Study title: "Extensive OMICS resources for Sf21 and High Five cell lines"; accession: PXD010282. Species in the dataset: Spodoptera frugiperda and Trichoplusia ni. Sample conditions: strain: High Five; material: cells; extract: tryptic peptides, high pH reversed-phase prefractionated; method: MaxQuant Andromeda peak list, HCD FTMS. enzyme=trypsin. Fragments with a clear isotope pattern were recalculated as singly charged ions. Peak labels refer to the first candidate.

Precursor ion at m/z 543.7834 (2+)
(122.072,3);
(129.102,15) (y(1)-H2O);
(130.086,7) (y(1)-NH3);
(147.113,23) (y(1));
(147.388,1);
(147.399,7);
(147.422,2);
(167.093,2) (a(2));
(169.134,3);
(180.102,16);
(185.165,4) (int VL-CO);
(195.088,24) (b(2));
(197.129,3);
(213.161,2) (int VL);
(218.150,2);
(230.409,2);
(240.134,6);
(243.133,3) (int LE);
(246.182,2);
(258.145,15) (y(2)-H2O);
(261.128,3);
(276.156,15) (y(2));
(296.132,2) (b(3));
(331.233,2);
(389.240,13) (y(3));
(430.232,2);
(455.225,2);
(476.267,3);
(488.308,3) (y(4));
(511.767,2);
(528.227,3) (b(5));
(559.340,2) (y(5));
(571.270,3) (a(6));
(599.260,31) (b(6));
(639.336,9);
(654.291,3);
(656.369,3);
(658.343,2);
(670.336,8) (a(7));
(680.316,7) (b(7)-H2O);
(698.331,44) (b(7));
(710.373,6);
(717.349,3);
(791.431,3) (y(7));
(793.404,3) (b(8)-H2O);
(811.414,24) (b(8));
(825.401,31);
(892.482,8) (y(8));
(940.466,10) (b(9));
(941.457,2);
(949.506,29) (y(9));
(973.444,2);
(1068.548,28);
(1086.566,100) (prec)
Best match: HGTTMAVLEK, 99%
Modifications: none; Calculated mass: 1085.5539 Da; Matched intensity: 73%